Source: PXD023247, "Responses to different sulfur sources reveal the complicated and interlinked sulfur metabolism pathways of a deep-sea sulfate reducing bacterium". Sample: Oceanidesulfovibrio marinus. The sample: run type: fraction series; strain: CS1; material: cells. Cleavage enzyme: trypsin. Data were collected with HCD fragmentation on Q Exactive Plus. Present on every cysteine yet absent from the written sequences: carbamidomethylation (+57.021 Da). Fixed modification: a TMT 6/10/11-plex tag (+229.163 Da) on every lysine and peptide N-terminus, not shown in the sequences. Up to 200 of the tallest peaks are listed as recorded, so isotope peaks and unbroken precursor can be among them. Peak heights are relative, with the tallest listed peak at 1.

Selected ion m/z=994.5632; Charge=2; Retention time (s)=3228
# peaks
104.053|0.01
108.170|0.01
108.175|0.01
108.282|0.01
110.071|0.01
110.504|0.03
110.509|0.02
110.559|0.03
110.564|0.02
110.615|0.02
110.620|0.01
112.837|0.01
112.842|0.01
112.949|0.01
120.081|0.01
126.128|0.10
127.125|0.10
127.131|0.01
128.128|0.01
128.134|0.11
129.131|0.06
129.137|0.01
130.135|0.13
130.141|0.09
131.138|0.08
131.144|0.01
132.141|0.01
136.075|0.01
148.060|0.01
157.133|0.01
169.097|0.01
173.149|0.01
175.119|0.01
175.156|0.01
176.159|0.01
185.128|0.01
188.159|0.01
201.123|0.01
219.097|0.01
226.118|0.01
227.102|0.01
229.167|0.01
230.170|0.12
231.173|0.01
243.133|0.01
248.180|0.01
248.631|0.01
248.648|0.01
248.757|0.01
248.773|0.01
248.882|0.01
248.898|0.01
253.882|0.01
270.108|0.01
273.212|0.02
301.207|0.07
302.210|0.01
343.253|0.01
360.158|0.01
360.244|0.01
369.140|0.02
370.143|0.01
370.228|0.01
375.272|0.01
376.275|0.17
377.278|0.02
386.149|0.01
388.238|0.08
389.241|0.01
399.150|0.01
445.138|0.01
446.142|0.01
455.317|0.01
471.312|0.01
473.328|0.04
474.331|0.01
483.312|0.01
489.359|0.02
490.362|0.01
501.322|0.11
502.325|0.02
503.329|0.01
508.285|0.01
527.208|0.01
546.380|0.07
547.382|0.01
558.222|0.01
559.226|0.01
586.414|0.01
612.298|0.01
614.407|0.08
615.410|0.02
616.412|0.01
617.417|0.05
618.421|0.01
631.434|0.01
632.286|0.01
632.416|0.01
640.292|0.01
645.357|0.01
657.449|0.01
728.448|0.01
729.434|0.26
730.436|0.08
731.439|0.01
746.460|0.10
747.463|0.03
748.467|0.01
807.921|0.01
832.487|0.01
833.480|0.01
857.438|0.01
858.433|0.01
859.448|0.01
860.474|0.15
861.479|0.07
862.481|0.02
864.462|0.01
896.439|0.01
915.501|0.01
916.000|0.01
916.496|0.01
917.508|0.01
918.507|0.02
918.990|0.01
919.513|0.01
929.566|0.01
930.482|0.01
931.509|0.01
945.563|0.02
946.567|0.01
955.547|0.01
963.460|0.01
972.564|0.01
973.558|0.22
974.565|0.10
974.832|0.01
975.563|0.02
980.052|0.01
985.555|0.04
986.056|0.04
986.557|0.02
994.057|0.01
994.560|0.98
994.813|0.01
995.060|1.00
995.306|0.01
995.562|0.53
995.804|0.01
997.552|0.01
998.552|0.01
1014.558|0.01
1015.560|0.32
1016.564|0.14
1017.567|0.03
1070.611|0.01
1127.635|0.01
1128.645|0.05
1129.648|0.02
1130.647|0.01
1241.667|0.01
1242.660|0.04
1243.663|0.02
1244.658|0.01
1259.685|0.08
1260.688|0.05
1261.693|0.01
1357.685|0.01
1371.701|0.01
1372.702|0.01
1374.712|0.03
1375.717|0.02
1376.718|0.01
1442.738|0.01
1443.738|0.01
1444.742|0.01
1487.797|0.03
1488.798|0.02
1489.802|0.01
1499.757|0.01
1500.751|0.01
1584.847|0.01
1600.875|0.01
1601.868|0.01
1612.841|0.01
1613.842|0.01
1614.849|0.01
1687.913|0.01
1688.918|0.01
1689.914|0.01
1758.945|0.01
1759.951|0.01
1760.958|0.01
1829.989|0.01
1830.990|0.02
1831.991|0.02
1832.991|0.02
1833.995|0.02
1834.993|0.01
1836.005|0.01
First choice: ASILDMLPGDEAGIK (very strong, 99%)
PTMs: only the fixed ones | Calculated monoisotopic mass: 1987.1066 Da | Matched intensity: 91% | Cleavages seen: 14 of 14 | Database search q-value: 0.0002 | Species: Oceanidesulfovibrio marinus | Order taken from the database: none
Fragment annotation: 995.060 = prec++ M+1 | 994.560 = prec++ | 995.562 = prec++ M+2 | 1015.560 = y8 | 729.434 = b5 | 973.558 = b7 | 376.275 = y1 | 860.474 = b6 | 1016.564 = y8 M+1 | 130.135 = reporter ion | 230.170 = whole tag | 501.322 = b3 | 128.134 = reporter ion | 127.125 = reporter ion | 126.128 = reporter ion | 746.460 = y5 | 974.565 = b7 M+1 | 130.141 = reporter ion | 1259.685 = y10 | 614.407 = b4 | 388.238 = b2 | 131.138 = reporter ion | 730.436 = b5 M+1 | 301.207 = b1 | 546.380 = y3 | 861.479 = b6 M+1 | 129.131 = reporter ion | 617.417 = y4 | 1260.688 = y10 M+1 | 1128.645 = y9 | 986.056 = prec-H2O++ M+1 | 1242.660 = b10 | 985.555 = prec-H2O++ | 473.328 = a3 | 1374.712 = y11 | 747.463 = y5 M+1 | 1487.797 = y12 | 1017.567 = y8 M+2 | 489.359 = y2 | 975.563 = b7 M+2 | 945.563 = a7 | 1375.717 = y11 M+1 | 1243.663 = b10 M+1 | 1129.648 = y9 M+1 | 273.212 = a1 | 377.278 = y1 M+1 | 918.507 = y7 | 615.410 = b4 M+1 | 502.325 = b3 M+1 | 1488.798 = y12 M+1 | 986.557 = prec-H2O++ M+2 | 862.481 = b6 M+2 | 728.448 = y5-H2O | 1261.693 = y10 M+2 | 618.421 = y4 M+1 | 1613.842 = b14 M+1 | 1612.841 = b14 | 547.382 = y3 M+1 | 731.439 = b5 M+2 | 483.312 = b3-H2O | 1371.701 = b11 | 1688.918 = y14 M+1 | 1687.913 = y14 | 946.567 = a7 M+1 | 1442.738 = b12 | 1499.757 = b13 | 127.131 = reporter ion | 360.244 = a2 | 919.513 = y7 M+1 | 129.137 = reporter ion | 1376.718 = y11 M+2 | 389.241 = b2 M+1 | 508.285 = y8++ | 586.414 = a4 | 231.173 = whole tag M+1 | 128.128 = reporter ion | 997.552 = y8-H2O | 1489.802 = y12 M+2 | 399.150 = internal PGDE | 1500.751 = b13 M+1 | 1600.875 = y13 | 1372.702 = b11 M+1 | 302.210 = b1 M+1 | 1244.658 = b10 M+2 | 270.108 = internal PGD | 1130.647 = y9 M+2 | 1443.738 = b12 M+1 | 474.331 = a3 M+1 | 527.208 = internal PGDEAG | 1601.868 = y13 M+1 | 490.362 = y2 M+1 | 1614.849 = b14 M+2 | 1070.611 = b8 | 370.228 = b2-H2O | 131.144 = reporter ion | 955.547 = b7-H2O | 748.467 = y5 M+2 | 616.412 = b4 M+2 | 1689.914 = y14 M+2 | 1127.635 = b9 | 1444.742 = b12 M+2 | 201.123 = internal SI | 132.141 = reporter ion M+1 | 104.053 = imm(M) | 1357.685 = y11-NH3 | 360.158 = internal LDM | 998.552 = y8-H2O M+1 | 1241.667 = y10-H2O | 503.329 = b3 M+2 | 1584.847 = a14